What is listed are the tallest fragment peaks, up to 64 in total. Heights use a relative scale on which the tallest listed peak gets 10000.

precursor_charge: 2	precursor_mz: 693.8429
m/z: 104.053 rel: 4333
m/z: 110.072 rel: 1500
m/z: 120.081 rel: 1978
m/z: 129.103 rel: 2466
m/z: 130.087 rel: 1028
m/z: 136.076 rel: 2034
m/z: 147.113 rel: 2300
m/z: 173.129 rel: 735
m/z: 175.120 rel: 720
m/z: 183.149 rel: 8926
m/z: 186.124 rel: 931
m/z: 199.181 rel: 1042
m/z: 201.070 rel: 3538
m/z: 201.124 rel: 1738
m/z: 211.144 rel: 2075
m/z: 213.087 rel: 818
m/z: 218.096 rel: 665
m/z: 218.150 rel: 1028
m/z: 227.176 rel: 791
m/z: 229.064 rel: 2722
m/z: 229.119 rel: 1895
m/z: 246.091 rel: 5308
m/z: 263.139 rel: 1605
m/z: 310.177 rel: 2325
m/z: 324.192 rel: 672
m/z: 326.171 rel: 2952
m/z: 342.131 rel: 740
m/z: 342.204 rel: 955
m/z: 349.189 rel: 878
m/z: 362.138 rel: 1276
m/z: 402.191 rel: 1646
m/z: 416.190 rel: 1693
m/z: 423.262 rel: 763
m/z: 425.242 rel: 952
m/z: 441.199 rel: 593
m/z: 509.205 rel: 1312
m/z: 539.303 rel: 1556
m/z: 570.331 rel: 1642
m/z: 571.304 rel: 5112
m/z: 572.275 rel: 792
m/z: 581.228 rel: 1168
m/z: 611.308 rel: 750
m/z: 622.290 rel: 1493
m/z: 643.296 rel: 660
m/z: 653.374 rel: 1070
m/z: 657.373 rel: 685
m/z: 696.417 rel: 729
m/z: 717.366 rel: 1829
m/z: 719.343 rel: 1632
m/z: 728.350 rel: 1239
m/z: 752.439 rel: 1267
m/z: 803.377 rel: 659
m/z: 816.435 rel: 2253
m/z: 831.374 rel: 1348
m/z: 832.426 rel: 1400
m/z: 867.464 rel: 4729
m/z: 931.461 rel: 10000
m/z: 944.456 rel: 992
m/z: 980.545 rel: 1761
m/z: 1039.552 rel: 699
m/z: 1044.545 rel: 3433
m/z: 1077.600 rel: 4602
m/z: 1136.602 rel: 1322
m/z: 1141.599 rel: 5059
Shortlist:
1) MNPIDVM[+15.9949]FLYK (prob. 99%)
PTMs: oxidation on M7
Formula: C64H99N13O17S2
Precursor mass error: -0.8 ppm
Matched intensity: 73%
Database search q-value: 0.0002
From protein: Phosphate transport regulator (VC_2441, Q9KPD1)
Protein positions: 192-202
Organism: Vibrio cholerae
Interpreted peaks: 104.053: immonium M, 120.081: immonium F, 129.103: y1-H2O, 130.087: y1-NH3, 136.076: immonium Y, 147.113: y1, 183.149: int PI-CO, 201.124: int ID-CO, 211.144: int PI, 218.096: a2, 229.064: b2-NH3, 229.119: int ID, 246.091: b2, 310.177: y2, 326.171: int PID, 362.138: int DVM[+15.9949], 423.262: y3, 425.242: int PIDV, 509.205: int DVM[+15.9949]F, 539.303: y9-CH4SO 2+, 570.331: y4, 571.304: y9 2+, 572.275: int PIDVM[+15.9949], 717.366: y5, 719.343: int PIDVM[+15.9949]F, 752.439: y6-CH4SO, 816.435: y6, 867.464: y7-CH4SO, 931.461: y7, 980.545: y8-CH4SO, 1044.545: y8, 1077.600: y9-CH4SO, 1141.599: y9

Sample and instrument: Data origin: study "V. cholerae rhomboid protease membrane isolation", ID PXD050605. The sample under study is from Vibrio cholerae O1 biovar El Tor str. N16961. The sample: strain: N16961; material: membrane fraction; fraction: gel band 10. The proteins underwent trypsin digestion. Data acquired on Orbitrap Fusion Lumos.